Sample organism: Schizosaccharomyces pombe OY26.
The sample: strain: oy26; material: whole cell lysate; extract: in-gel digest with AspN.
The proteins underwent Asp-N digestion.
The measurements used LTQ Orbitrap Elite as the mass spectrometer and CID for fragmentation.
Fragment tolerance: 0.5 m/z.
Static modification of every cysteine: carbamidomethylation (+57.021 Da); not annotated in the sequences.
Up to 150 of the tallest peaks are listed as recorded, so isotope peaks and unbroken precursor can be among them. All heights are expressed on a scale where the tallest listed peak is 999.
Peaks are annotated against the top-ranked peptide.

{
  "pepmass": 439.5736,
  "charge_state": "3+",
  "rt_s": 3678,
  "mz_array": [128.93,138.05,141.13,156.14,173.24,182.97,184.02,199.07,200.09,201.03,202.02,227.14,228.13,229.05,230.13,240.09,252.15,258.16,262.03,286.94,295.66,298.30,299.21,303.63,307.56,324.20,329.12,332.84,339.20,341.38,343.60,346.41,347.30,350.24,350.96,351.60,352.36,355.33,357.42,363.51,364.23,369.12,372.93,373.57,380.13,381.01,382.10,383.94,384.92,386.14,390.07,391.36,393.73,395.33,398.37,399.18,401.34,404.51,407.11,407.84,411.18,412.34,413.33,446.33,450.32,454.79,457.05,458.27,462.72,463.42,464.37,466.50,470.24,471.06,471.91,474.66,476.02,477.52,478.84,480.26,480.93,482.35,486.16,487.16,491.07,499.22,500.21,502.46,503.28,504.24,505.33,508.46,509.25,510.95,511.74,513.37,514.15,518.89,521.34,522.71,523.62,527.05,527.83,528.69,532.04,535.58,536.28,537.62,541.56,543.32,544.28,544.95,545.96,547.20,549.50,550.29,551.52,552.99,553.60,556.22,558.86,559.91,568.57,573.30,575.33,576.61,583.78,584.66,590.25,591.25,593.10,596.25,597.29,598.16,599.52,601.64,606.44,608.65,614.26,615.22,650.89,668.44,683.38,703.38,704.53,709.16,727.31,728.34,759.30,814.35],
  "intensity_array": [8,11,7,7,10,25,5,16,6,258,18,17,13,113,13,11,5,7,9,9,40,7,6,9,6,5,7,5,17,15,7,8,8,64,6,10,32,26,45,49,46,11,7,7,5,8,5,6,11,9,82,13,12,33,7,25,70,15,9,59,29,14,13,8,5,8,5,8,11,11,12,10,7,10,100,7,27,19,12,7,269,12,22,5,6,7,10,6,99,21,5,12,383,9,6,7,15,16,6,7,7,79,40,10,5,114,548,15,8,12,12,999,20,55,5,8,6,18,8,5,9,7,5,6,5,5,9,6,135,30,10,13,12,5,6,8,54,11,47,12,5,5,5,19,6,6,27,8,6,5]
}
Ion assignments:
mz,ion
390.07,y3+ +KEN
503.28,y4+ +L
590.25,y5+ +S
295.66,y5++
352.36,y6++ +L
480.93,y8++ +EK
544.95,y9++ +Q
229.05,b2+ +DL
614.26,b5+ +QEK
727.31,b6+ +L
364.23,b6++
471.91,y8-H2O++
201.03,a2+
536.28,y9-H2O++ or y9-NH3++
504.24,y4+ isotope
591.25,y5+ isotope
615.22,b5+ isotope
728.34,b6+ isotope
Sequence: DLQEKLSLKEN (secure)
PTMs: none | Calculated mass: 1315.6983 Da | Intensity explained: 56% | Backbone bonds with an ion: 6 of 10 | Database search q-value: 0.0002 | Order not shown by the fragments: D1-L2, E4-K5, K9-N11